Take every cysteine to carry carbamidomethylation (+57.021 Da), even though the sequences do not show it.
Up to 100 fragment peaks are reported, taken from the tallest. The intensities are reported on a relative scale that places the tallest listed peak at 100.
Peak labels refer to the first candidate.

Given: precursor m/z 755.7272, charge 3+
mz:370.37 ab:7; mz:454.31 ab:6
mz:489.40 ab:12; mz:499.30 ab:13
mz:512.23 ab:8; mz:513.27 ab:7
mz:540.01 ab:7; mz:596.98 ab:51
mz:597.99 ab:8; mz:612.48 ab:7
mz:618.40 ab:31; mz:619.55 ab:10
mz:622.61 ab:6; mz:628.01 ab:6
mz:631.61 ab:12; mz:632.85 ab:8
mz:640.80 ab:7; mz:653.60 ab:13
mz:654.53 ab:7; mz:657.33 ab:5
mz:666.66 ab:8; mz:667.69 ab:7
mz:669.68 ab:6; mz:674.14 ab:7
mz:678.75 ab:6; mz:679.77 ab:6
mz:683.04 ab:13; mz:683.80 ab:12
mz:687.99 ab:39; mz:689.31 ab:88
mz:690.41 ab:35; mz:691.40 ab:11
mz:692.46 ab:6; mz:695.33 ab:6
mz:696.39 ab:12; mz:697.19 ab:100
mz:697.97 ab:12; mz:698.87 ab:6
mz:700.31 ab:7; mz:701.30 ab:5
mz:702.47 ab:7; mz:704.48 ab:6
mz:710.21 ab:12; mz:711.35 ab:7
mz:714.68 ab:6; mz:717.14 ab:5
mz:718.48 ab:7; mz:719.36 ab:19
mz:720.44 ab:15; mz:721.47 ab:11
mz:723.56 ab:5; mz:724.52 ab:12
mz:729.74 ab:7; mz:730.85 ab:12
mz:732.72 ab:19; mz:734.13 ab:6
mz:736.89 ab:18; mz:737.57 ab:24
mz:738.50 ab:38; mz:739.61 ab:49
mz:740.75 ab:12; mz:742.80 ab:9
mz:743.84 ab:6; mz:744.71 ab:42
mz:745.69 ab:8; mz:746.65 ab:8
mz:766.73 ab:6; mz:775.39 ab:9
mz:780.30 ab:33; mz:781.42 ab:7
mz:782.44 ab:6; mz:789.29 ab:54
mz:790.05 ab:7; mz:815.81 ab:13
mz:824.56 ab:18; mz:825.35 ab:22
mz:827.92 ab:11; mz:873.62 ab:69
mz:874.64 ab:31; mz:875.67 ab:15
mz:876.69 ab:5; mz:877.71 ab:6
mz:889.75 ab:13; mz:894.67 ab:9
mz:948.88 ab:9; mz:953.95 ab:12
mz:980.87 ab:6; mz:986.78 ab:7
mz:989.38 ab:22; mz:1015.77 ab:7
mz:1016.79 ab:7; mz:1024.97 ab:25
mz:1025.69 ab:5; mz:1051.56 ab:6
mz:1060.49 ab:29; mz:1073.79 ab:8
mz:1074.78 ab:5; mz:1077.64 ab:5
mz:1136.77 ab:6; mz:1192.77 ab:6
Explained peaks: y5 at 489.40 | y6 +E at 618.40 | y7 +A at 689.31 | y9 +LA at 873.62 | y11 +SL at 1073.79 | y16++ at 827.92 | y18++ +EL at 948.88 | b3 +(+27.99)-VLE at 370.37 | b4 +E at 499.30 | b5 +L at 612.48 | b9 at 1077.64 | b10 +D at 1192.77 | b10++ at 596.98 | b12++ +SL at 697.19 | b14++ +LA at 789.29 | b15++ +A at 824.56 | b17++ +EE at 953.95 | b18++ +A at 989.38 | b19++ +A at 1024.97 | b11-H2O++ at 631.61 | b12-H2O++ at 687.99 | b13-H2O++ at 744.71 | y6 isotope at 619.55 | y7 isotope at 690.41 | y9 isotope at 874.64 | y11 isotope at 1074.78
Possible sequences: {"(+27.99)-VLEELHKAEDSLLAAEEAAAK": "85%", "something unlisted": "15%"}
Modified residues: formylation on the N-terminus
Chemical formula: C98H161N25O36
Monoisotopic mass: 2264.1536 Da
Precursor error: +2.7 ppm
Backbone bonds with an ion: 12 of 20
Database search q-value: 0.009
Protein: Isoform 6 of Tropomyosin alpha-1 chain (TPM1, P09493-6)
Position in protein: 60-80
Taxon: Homo sapiens
Order not shown by the fragments: V1-E3, H6-E9, S11-L12, L13-A14, A20-K21

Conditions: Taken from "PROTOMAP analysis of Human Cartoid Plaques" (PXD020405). Derived from Homo sapiens. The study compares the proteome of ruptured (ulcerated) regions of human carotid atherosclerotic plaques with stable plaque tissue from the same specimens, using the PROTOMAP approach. Protease used: trypsin. Fragmented using CID. Fragment m/z values are accurate only to about 0.5.